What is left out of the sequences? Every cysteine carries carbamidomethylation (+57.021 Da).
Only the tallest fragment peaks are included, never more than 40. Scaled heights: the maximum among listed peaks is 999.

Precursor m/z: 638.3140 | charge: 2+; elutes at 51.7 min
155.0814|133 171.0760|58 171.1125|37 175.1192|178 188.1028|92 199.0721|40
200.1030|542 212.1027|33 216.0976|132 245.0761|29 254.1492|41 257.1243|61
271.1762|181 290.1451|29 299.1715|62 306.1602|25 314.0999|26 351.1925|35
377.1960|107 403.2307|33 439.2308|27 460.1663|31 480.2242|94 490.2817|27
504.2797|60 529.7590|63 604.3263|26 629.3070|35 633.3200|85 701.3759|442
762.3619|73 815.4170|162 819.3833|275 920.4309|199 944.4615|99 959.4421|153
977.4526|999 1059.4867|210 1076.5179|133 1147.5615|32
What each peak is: y1 +R (175.1192); y2 +D (290.1451); y3 +L (403.2307); y4 +T (504.2797); y5 +E (633.3200); y6 +E (762.3619); y7 +G (819.3833); y8 +T (920.4309); y9 +G (977.4526); y10 +V (1076.5179); y11 +A (1147.5615); b3 +GAA (200.1030); b4 +V (299.1715); y9-18 (959.4421); y9-18^2 (480.2242); y10-17 (1059.4867); y10-18^2 (529.7590); b6-18 (439.2308); a4 (271.1762); precursor-18^2 (629.3070); int AV (171.1125); int GTG (216.0976)
Sequence: GAAVGTGEETLDR [99%]
Modified residues: none; Precursor error: +2.5 ppm; Share of listed intensity explained: 71%; Bond coverage: 11 of 12; Source protein: Inosine-5'-monophosphate dehydrogenase (guaB, O67820); Residues: 225-237; Observed mass: 1274.613 Da; Peptide ends: one end was not made by the enzyme; Residues whose order the peaks leave open: G1-A2

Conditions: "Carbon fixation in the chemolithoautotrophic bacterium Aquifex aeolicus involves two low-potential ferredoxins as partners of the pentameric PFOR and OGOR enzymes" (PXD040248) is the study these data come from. Material from Aquifex aeolicus was analysed. The sample: strain: VF5; material: cells; medium: SME mineral medium with thiosulfate under H2/CO2; time: late exponential phase; extract: total protein extract (5% SDS), S-Trap digestion. Cleaved with trypsin. The instrument was Q Exactive, and the fragmentation method was HCD.